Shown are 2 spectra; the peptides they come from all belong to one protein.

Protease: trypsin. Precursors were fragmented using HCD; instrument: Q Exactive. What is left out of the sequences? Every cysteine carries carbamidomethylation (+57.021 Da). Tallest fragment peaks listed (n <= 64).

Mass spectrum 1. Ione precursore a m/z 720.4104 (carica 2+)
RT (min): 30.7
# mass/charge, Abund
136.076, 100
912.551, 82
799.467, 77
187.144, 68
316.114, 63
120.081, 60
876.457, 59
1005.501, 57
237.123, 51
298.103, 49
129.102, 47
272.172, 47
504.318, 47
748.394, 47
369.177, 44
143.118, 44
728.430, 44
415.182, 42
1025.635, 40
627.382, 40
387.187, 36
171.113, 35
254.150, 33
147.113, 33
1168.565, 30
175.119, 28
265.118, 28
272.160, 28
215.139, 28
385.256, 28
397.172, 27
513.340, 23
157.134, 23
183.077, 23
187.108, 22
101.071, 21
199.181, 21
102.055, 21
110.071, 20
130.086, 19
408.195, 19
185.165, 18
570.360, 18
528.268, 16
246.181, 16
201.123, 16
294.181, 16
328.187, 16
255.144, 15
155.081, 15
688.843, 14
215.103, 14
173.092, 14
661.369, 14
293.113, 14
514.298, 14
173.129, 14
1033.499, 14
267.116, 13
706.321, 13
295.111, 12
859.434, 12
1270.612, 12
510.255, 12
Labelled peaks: 147.11 -> y1 | 246.18 -> y2 | 513.34 -> y5 | 570.36 -> y6 | 627.38 -> y7 | 728.43 -> y8 | 799.47 -> y9 | 912.55 -> y10 | 1025.64 -> y11 | 316.11 -> b3 | 415.18 -> b4 | 528.27 -> b5 | 129.10 -> y1-H2O | 130.09 -> y1-NH3 | 504.32 -> y11-H2O++ | 183.08 -> b2-H2O | 298.10 -> b3-H2O | 397.17 -> b4-H2O | 510.26 -> b5-H2O | 102.06 -> a1 | 173.09 -> a2 | 387.19 -> a4 | 328.19 -> int. DVI
Possible peptides: {"EADVILATGGPGLVK": 0.99}
Probably co-isolated: GLTYEQSFELPR, 2+, precursor 720.36. Ions: 171.11 -> b2 | 175.12 -> y1 | 272.16 -> b3 | 272.17 -> y2 | 385.26 -> y3 | 514.30 -> y4 | 661.37 -> y5 | 748.39 -> y6 | 876.46 -> y7 | 1005.50 -> y8 | 1168.57 -> y9

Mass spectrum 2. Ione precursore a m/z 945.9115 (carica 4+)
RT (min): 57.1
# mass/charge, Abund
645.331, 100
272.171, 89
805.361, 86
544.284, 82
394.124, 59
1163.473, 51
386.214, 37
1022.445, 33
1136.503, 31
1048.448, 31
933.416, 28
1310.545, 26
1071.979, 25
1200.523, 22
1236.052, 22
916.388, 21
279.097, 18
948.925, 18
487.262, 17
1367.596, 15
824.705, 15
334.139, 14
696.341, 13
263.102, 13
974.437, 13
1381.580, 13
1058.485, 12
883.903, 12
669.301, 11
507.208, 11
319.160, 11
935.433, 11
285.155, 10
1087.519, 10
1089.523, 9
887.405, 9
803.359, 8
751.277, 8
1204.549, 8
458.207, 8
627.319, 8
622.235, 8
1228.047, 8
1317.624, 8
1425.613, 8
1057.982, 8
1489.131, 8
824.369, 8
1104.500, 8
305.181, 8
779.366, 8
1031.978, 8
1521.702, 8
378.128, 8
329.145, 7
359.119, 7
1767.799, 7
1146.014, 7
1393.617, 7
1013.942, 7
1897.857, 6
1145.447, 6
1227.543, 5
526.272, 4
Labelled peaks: 272.17 -> y2 | 386.21 -> y3 | 487.26 -> y4 | 544.28 -> y5 | 645.33 -> y6 | 805.36 -> y7 | 933.42 -> y8 | 1048.45 -> y9 | 1163.47 -> y10 | 1310.55 -> y11 | 1381.58 -> y12 | 279.10 -> b2 | 394.12 -> b3 | 507.21 -> b4 | 622.24 -> b5 | 751.28 -> b6 | 1767.80 -> b14 | 948.93 -> b15++ | 1022.45 -> b16++ | 1071.98 -> b17++ | 1136.50 -> b18++ | 1200.52 -> b19++ | 1236.05 -> b20++ | 824.37 -> b20+++ | 526.27 -> y5-H2O | 627.32 -> y6-H2O | 916.39 -> y8-NH3 | 458.21 -> y8-H2O++ | 1227.54 -> b20-NH3++ | 263.10 -> int. FD | 329.15 -> int. EQA | 334.14 -> int. AFD | 359.12 -> int. DDQ | 378.13 -> int. FDD | 824.71 -> b20+++ isotope | 1228.05 -> b20-NH3++ isotope
Possible peptides: {"DYDIDEKEFLDRLDEM[Oxidation]VEQAFDDQCTGTNPR": 0.99}

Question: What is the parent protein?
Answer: Aldehyde-alcohol dehydrogenase (Cthe_0423, A3DCI2, Acetivibrio thermocellus).

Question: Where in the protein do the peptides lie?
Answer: EADVILATGGPGLVK (192-206), DYDIDEKEFLDRLDEMVEQAFDDQCTGTNPR (822-852).

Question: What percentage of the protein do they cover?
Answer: 5% (46 of 873 residues).